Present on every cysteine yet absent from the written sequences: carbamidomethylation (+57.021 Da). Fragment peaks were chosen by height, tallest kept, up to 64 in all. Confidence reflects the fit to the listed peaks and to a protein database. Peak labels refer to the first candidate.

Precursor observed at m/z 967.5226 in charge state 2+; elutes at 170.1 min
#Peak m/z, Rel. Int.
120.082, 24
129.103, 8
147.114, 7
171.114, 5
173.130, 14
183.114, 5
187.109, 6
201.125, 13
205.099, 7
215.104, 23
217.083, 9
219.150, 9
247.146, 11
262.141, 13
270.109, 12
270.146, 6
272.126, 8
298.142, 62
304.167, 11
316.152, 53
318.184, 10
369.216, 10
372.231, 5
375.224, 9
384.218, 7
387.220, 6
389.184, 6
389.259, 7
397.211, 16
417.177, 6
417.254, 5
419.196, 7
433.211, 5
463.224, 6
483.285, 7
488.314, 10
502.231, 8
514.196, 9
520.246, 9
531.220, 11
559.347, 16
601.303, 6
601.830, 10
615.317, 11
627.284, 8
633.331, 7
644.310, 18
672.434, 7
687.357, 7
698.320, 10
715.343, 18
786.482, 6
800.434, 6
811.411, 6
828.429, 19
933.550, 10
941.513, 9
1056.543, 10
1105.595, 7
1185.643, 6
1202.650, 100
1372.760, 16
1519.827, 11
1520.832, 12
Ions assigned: 147.114 y_1; 262.141 y_2; 375.224 y_3; 488.314 y_4; 559.347 y_5; 672.434 y_6; 786.482 y_7; 933.550 y_8; 1105.595 y_10; 1202.650 y_11; 601.830 y_11++; 1372.760 y_13; 1519.827 y_14; 215.104 b_2; 316.152 b_3; 129.103 y_1-H2O; 298.142 b_3-H2O; 397.211 b_4-H2O; 601.303 b_6-H2O; 187.109 a_2; 171.114 internal-GL; 173.130 internal-TV-CO; 183.114 internal-TV-H2O; 201.125 internal-TV; 205.099 internal-FG; 217.083 internal-DT; 219.150 internal-VF-CO; 247.146 internal-VF; 270.109 internal-PGD; 304.167 internal-VFG; 318.184 internal-FGL; 417.177 internal-PGDF; 417.254 internal-VFGL; 463.224 internal-DTVF; 531.220 internal-PGDFN; 644.310 internal-PGDFNL; 120.082 immonium F; 1520.832 y_14 iso1
Candidate: VDTVFGLPGDFNLALLDK
Confidence: very high
Modified residues: none
Monoisotopic mass: 1933.0197 Da
Error: +5.7 ppm
Matched intensity: 73%
Cleavages seen: 14 of 17
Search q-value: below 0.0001
From protein: Pyruvate decarboxylase (PDC11, P83779)
Position in protein: 19-36
Taxon: Candida albicans

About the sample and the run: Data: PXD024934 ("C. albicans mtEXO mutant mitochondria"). In terms of species, the sample is from Candida albicans. The protease used was trypsin. MS/MS on LTQ Orbitrap Elite, fragmentation by HCD.